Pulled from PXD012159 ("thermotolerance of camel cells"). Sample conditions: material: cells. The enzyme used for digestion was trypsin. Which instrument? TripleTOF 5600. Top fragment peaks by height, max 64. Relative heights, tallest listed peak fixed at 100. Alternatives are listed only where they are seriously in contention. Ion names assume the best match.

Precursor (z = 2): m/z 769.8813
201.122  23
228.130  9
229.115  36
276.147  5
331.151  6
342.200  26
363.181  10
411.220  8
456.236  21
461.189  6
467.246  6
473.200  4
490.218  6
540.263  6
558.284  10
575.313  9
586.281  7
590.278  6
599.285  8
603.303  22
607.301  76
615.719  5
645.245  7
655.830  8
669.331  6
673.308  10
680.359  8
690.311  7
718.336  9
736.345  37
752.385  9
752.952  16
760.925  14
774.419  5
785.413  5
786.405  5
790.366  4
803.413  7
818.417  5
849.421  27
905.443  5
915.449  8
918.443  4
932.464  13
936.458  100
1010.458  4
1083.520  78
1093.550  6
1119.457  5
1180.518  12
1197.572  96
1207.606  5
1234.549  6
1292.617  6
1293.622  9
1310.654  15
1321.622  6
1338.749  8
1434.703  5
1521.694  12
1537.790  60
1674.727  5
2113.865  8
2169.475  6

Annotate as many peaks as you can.
936.458	y8
1197.572	y10
1083.520	y9
607.301	y5
736.345	y6
229.115	b2
849.421	y7
342.200	b3
201.122	a2
603.303	b5
456.236	b4
1310.654	y11
932.464	b8
1180.518	y10-NH3
673.308	b6-NH3
363.181	y3
228.130	LN internal
575.313	a5
1293.622	y11-NH3
718.336	y6-H2O
915.449	b8-NH3
655.830	y11^2+
599.285	y10^2+
803.413	b7
586.281	b5-NH3
590.278	y5-NH3
1292.617	y11-H2O
786.405	b7-NH3
276.147	y2
785.413	b7-H2O
918.443	y8-H2O

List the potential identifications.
{"DLLNFSLEPFSEK": "confident, 99%"}

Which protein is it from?
Protein-glutamine gamma-glutamyltransferase 2 (Cadr_000021165, A0A5N4CU33), residues 588 to 600.